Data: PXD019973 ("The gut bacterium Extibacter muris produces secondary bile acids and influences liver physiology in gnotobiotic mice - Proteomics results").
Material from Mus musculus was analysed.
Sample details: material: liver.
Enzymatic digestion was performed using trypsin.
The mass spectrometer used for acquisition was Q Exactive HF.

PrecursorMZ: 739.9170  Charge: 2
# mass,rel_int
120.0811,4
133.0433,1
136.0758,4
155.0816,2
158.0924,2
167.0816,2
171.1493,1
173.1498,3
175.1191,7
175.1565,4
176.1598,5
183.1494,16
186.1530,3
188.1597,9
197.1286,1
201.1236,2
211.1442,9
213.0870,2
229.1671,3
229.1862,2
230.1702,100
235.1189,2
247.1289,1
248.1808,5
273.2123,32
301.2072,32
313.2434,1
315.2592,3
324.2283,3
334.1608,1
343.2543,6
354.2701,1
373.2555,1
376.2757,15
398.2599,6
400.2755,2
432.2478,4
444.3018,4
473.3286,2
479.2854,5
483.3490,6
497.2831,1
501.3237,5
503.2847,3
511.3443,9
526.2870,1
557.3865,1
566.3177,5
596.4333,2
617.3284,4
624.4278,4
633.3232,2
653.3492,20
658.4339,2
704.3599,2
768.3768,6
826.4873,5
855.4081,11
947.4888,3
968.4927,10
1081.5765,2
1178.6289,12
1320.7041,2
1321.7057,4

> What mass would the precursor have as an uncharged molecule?
The m/z less the proton mass (1.00728), all multiplied by 2, is 1477.819 Da.

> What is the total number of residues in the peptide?
The peptide is 10 residues long.

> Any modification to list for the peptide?
Yes, report a TMT 6/10/11-plex tag on the N-terminus and a TMT 6/10/11-plex tag on K10.

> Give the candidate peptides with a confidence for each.
(+229.16)-APILSDSSCK(+229.16) (99%)

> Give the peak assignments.
- int(PI-CO), 183.1494
- int(LS), 201.1236
- int(PI), 211.1442
- cleaved tag, 230.1702
- a1, 273.2123
- b1, 301.2072
- int(PIL), 324.2283
- y1, 376.2757
- b2, 398.2599
- y2, 479.2854
- a3, 483.3490
- b3, 511.3443
- int(PILSD), 526.2870
- y3, 566.3177
- a4, 596.4333
- b4, 624.4278
- y4, 653.3492
- y5, 768.3768
- b6, 826.4873
- y6, 855.4081
- y7, 968.4927
- y8, 1081.5765
- y9, 1178.6289

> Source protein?
Serine protease 1 (PRSS1, P00760, Bos taurus), residues 163 to 172.

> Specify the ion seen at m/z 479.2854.
m/z 479.2854 is y2: the last 2 residues (CK), charge 1+.